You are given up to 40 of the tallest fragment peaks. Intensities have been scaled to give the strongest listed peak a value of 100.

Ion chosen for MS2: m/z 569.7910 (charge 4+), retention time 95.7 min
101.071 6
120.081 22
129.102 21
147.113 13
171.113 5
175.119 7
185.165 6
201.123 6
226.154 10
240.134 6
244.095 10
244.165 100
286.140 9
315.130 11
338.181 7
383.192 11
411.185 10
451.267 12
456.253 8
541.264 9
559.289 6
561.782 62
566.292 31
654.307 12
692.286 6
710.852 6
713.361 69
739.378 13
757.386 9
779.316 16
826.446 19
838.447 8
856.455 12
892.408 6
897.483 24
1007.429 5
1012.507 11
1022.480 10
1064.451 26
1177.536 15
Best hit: EKGPFPTVLGDISFDEKGDPK (0.90)
Mods: none; Monoisotopic mass: 2275.1372 Da; Share of listed intensity explained: 39%; Backbone bonds with an ion: 7 of 20; Neutral mass: 2275.135 Da
Peak identities: y1 at 147.113, y2 at 244.165, y9 at 1022.480, y12++ at 654.307, y13++ at 710.852, b5 at 559.289, b7 at 757.386, b8 at 856.455, y1-H2O at 129.102, y2-H2O at 226.154, b2-H2O at 240.134, b7-H2O at 739.378, b8-H2O at 838.447, internal LGD at 286.140, immonium F at 120.081
Probably mixed in: QDALFDIYR (2+, m/z 570.79): y1 at 175.119, b3 at 315.130, y2 at 338.181, y3 at 451.267, y4 at 566.292, y5 at 713.361, y6 at 826.446, y7 at 897.483, y8 at 1012.507

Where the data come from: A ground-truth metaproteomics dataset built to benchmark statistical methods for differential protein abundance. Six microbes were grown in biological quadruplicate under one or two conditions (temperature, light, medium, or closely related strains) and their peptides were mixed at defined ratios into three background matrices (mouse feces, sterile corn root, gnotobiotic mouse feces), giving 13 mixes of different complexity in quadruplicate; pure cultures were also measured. Digestion: trypsin. Spectra were acquired by HCD fragmentation; the instrument was Orbitrap Exploris 480.